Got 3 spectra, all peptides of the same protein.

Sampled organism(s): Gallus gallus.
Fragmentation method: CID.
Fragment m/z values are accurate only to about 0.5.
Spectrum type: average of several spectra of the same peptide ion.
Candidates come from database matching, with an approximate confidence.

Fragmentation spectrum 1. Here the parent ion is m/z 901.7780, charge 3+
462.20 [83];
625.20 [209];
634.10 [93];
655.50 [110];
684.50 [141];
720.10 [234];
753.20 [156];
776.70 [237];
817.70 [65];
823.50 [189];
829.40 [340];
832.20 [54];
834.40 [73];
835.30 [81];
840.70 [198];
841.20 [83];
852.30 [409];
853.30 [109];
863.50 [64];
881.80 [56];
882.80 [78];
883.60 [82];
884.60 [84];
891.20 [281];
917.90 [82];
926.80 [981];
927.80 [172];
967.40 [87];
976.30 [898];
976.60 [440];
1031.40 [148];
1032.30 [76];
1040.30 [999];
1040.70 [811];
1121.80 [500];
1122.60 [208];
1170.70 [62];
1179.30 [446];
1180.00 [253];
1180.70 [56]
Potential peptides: {"DCQDYQVATQIATGQFAAHPAIQVK": 0.99}
Labelled peaks:
- 1040.30: y20(2+)
- 926.80: y18(2+)
- 976.30: y19(2+)
- 1121.80: y21(2+)
- 1179.30: y22(2+)
- 852.30: b7
- 829.40: y23(3+)
- 891.20: y17(2+)
- 776.70: y15(2+)
- 720.10: y14(2+)
- 625.20: b5
- 840.70: y16(2+)
- 753.20: b6
- 684.50: y13(2+)
- 655.50: y6
- 853.30: b7 isotope
- 634.10: y12(2+)
- 462.20: b4
- 835.30: b7-NH3
- 834.40: b7-H2O
- 863.50: y8

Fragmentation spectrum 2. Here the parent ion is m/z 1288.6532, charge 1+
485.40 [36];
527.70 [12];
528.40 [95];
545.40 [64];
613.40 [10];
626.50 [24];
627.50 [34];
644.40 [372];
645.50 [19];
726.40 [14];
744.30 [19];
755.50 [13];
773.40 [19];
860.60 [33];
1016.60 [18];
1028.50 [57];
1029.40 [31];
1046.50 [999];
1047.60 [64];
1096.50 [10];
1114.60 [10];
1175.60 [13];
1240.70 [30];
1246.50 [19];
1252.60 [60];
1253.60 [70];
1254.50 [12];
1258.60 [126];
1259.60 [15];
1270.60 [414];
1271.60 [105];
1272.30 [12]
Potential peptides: {"LEWSEVPSSVR": 0.99}
Labelled peaks:
- 1046.50: y9
- 1270.60: p-H2O
- 644.40: y6
- 528.40: y5-NH3
- 1047.60: y9 isotope
- 545.40: y5
- 860.60: y8
- 645.50: y6 isotope

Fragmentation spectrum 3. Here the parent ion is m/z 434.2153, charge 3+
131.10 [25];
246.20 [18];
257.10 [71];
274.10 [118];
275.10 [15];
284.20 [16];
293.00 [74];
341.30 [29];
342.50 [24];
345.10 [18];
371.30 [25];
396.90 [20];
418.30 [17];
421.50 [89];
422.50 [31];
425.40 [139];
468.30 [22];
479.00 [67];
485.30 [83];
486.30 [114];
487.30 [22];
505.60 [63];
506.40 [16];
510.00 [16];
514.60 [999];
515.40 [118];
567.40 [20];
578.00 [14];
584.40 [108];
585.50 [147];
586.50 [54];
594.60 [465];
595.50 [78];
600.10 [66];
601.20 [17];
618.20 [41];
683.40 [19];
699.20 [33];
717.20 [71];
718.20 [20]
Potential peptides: {"LC[+57.0215]ADASVVNSHK": 0.99}
Labelled peaks:
- 514.60: y10(2+)
- 594.60: y11(2+)
- 585.50: y11-H2O(2+)
- 274.10: b2
- 584.40: y5
- 421.50: y8(2+)
- 485.30: y4
- 717.20: b7
- 479.00: y9(2+)
- 618.20: b6
- 371.30: y3
- 468.30: y4-NH3
- 718.20: b7 isotope
- 567.40: y5-NH3
- 683.40: y6

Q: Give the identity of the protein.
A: Vitellogenin-3 (Fragments) (VTG3, Q91025).

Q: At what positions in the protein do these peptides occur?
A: LCADASVVNSHK (287-298), DCQDYQVATQIATGQFAAHPAIQVK (308-332), LEWSEVPSSVR (333-343).

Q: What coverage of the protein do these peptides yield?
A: The peptides cover 48 of the 347 residues, i.e. 14%.